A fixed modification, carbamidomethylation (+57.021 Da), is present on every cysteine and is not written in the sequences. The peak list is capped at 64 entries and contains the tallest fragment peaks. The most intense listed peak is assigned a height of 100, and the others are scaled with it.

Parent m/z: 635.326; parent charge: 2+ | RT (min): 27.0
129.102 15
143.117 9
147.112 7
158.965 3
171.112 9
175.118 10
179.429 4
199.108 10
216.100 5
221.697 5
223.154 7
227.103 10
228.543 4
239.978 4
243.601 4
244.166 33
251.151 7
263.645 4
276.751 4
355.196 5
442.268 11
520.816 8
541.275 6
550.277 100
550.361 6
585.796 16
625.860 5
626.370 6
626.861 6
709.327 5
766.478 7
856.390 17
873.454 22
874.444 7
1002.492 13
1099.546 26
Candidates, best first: {"VAPEGWKEEPK": "very high"}
Elemental formula: C58H88N14O18
Intensity explained: 67%
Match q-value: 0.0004
Protein: Tyrosine-protein phosphatase non-receptor type 13 (PTPN13, Q12923)
Taxon: Homo sapiens
Neutral mass: 1268.637 Da
Fragment assignments: y1-18 129.10; a2 143.12; y1 147.11; b2 171.11; internal PE-28 199.11; internal PE 227.10; y2 244.17; y3-18 355.20; y9-18^2+ 541.28; y9^2+ 550.28; y10^2+ 585.80; y7 873.45; y8 1002.49; y9 1099.55

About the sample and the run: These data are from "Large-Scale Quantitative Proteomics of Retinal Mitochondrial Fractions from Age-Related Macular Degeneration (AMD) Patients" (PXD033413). Sample: Homo sapiens. Sample details: material: retinal pigment epithelium, organelle-enriched fraction; clinical group: no AMD (Minnesota Grading System stage 1). Peptides were produced with trypsin as the protease. Instrument for these spectra: Orbitrap Fusion Lumos.